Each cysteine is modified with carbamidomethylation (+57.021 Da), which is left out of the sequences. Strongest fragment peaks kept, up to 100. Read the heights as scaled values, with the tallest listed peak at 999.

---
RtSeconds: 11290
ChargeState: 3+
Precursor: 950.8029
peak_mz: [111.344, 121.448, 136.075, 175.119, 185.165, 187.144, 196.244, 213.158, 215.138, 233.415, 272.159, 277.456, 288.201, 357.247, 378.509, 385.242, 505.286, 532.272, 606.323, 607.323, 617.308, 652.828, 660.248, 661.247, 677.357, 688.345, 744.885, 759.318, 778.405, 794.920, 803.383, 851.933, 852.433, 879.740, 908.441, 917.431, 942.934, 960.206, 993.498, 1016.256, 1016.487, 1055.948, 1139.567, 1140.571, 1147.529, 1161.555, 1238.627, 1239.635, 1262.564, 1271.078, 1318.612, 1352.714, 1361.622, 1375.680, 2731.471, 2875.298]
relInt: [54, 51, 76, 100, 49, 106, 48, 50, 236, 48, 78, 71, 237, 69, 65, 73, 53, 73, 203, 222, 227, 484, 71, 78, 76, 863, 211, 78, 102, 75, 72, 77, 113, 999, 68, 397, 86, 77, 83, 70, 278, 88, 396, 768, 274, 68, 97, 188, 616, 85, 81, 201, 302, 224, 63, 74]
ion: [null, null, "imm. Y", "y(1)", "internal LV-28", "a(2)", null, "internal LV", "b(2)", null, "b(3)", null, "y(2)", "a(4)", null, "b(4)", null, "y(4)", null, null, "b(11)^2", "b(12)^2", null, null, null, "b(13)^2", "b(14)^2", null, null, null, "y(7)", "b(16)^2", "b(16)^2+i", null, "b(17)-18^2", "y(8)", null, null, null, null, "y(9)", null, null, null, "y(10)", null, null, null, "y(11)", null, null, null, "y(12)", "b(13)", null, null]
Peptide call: TLGLYGKDQQEAALVDMVNDGVEDLR picked at isotope +1
Est. probability: 0.90
Alternative assignments: none found
Theoretical neutral mass: 2848.3913 Da
Cleavages seen: 15 of 25
Source protein: Glutathione S-transferase P (GSTP1, P09211)
Neutral mass: 2849.387 Da (M+1 peak)

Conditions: Sample from Homo sapiens. Sample conditions: material: cells; strain: 143B.TK- and its rho0 derivative (mixed); method: SILAC labelling, Q Exactive; silac mix: rho0 cells versus parental 143B.TK- cells; fraction: pH 11. Protease for the digest: trypsin. Fragmentation technique: HCD.